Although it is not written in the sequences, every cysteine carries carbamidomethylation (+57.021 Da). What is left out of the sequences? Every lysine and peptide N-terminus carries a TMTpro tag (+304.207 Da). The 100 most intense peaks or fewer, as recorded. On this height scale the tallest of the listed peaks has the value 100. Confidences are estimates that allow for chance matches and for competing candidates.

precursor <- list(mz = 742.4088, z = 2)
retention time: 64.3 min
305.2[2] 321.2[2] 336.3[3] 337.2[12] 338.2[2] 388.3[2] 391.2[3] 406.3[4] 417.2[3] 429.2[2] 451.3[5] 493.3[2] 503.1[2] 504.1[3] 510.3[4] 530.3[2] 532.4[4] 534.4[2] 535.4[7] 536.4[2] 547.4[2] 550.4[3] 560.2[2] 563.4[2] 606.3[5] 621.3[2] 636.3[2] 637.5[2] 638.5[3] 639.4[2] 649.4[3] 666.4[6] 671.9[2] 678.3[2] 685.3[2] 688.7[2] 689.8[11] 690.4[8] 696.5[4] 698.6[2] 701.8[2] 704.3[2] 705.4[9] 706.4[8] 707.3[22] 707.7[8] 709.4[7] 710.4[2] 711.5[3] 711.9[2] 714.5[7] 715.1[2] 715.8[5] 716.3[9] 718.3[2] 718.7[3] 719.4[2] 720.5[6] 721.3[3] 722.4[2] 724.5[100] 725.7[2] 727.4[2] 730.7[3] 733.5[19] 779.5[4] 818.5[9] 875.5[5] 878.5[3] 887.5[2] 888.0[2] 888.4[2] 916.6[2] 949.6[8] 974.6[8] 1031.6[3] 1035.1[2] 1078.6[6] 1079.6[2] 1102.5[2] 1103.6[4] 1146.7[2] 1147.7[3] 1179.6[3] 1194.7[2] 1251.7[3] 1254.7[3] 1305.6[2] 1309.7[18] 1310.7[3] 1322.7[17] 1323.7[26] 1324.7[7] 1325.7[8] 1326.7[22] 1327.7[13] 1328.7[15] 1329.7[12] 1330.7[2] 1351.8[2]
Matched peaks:
ion	m/z
b1	406.3
y4	510.3
b2	535.4
b2 isotope	536.4
b3	606.3
y6-NH3	649.4
y6	666.4
b4	705.4
p-H2O 2+	733.5
y7	779.5
b5	818.5
b6	875.5
y8	878.5
y9	949.6
b7	974.6
b8	1031.6
y10	1078.6
y10 isotope	1079.6
b9	1194.7
b10	1309.7
b10 isotope	1310.7
Call: TEAVLGVGYDR
Posterior probability: 99%
Error: +1.9 ppm
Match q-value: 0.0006
Source protein: Phosphodiester glycosidase domain-containing protein (KY5_0768, A0A291Q2S0)
Position in protein: 168-178
Residues whose order the peaks leave open: none

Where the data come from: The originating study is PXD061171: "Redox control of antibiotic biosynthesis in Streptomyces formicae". The biological source of the sample is Streptomyces formicae. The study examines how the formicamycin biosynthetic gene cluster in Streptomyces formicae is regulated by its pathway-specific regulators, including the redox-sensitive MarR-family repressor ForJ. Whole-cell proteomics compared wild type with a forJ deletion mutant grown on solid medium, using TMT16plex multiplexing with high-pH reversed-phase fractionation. Recorded for this sample: material: whole-cell biomass; medium: SFM agar; time: 5 days growth. Protease for the digest: trypsin. Fragmentation was carried out by CID, with Orbitrap Eclipse as the instrument. Fragment tolerance: 0.5 m/z.